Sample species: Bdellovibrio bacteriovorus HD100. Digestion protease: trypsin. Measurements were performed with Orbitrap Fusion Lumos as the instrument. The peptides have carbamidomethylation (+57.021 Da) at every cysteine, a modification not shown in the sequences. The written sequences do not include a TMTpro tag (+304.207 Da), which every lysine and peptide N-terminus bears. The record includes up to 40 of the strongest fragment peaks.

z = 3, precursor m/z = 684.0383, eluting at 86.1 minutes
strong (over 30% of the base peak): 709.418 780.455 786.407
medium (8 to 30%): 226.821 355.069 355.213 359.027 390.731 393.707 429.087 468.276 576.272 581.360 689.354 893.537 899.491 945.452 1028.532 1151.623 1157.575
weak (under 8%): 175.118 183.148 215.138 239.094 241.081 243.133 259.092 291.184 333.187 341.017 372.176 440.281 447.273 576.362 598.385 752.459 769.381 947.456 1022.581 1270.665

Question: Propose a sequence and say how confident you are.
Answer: YLQALEELPLNEGTR, 90%

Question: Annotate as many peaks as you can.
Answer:
y1	175.12
int. LE-CO	215.14
int. EE-H2O	241.08
int. LE	243.13
int. EE	259.09
y3	333.19
int. LEE	372.18
y7^2+	393.71
a1	440.28
b1	468.28
y5	576.27
b2	581.36
y6	689.35
b3	709.42
a4	752.46
y7-NH3	769.38
b4	780.46
y7	786.41
b5	893.54
y8	899.49
b6	1022.58
y9	1028.53
b7	1151.62
y10	1157.58
y11	1270.67

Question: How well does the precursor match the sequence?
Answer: theoretical_mz=684.0428; error=-6.6 ppm.

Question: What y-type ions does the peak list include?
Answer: y1, y3, y5, y6, y7, y8, y9, y10 and y11.

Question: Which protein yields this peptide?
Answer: Chemotaxis protein (tsr, Q6MR38), residues 98 to 112.